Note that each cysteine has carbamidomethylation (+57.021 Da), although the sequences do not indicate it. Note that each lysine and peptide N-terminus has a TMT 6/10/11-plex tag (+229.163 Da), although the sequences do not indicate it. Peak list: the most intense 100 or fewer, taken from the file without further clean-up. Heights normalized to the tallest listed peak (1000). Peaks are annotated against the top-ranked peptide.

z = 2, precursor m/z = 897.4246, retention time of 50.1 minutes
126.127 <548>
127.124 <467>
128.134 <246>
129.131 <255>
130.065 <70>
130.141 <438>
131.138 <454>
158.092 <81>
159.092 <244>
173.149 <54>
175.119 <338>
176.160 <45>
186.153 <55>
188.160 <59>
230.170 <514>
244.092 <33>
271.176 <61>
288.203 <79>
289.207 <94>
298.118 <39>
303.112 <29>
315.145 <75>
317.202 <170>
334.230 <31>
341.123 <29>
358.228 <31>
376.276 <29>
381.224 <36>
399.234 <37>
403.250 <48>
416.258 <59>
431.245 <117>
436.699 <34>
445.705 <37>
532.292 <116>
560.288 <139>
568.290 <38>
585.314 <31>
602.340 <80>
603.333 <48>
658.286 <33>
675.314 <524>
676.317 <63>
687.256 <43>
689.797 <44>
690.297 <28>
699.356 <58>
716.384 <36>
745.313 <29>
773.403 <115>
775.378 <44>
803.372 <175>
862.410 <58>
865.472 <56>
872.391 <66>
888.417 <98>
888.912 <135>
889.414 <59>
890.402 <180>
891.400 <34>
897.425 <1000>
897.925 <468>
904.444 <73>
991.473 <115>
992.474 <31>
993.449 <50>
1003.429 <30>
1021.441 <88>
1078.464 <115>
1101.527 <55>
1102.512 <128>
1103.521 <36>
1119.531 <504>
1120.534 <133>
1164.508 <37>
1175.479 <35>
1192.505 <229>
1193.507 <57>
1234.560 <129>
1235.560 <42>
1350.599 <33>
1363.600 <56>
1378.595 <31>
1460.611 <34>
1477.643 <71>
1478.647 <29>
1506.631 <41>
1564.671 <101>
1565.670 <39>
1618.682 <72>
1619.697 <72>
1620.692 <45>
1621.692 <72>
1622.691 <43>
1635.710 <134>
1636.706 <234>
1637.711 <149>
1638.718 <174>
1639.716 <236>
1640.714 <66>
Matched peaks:
tag reporter	126.127
tag reporter	127.124
tag reporter	128.134
tag reporter	129.131
tag reporter	130.141
tag reporter	131.138
y1-NH3+	158.092
imm W	159.092
y1+	175.119
whole tag	230.170
NE internal	244.092
y2-NH3+	271.176
y2+	288.203
a1+	289.207
MGN internal	303.112
WQ internal	315.145
b1+	317.202
y3-NH3+	399.234
a2+	403.250
y3+	416.258
b2+	431.245
a3+	532.292
b3+	560.288
y4-NH3+	585.314
y4+	602.340
b4-NH3+	658.286
b4+	675.314
b4+ isotope	676.317
y5-NH3+	699.356
y5+	716.384
y6+	773.403
a5+	775.378
b5+	803.372
a6+	862.410
b6-H2O+	872.391
prec-H2O++	888.417
prec-NH3++	888.912
prec-NH3++ isotope	889.414
b6+	890.402
b6+ isotope	891.400
prec++	897.425
prec++ isotope	897.925
y7+	904.444
y8+	991.473
y8+ isotope	992.474
a7+	993.449
b7-H2O+	1003.429
b7+	1021.441
b8+	1078.464
y9-H2O+	1101.527
y9-NH3+	1102.512
y9-NH3+ isotope	1103.521
y9+	1119.531
y9+ isotope	1120.534
a9+	1164.508
b9-NH3+	1175.479
b9+	1192.505
b9+ isotope	1193.507
y10+	1234.560
y10+ isotope	1235.560
a10+	1350.599
y11+	1363.600
b10+	1378.595
y12-NH3+	1460.611
y12+	1477.643
a11+	1478.647
b11+	1506.631
Match: SNEDQSMGNWQIR (confidence 0.99)
Chemical formula: C71[13C]4H117N22[15N]O26S
Calculated monoisotopic mass: 1792.8365 Da
Error: -1.1 ppm
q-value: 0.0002
From protein: Prelamin-A/C (Lmna, P48678)
Protein positions: 458-470
Residues whose order the peaks leave open: none

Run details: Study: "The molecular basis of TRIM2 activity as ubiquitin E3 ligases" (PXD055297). The study's record names Homo sapiens and Mus musculus. Experimental condition: method: TMT isobaric labelling, high pH reversed-phase fractionation, nanoLC-MS/MS DDA; fraction: fraction 7. The proteins were cleaved with trypsin. Which fragmentation method? HCD.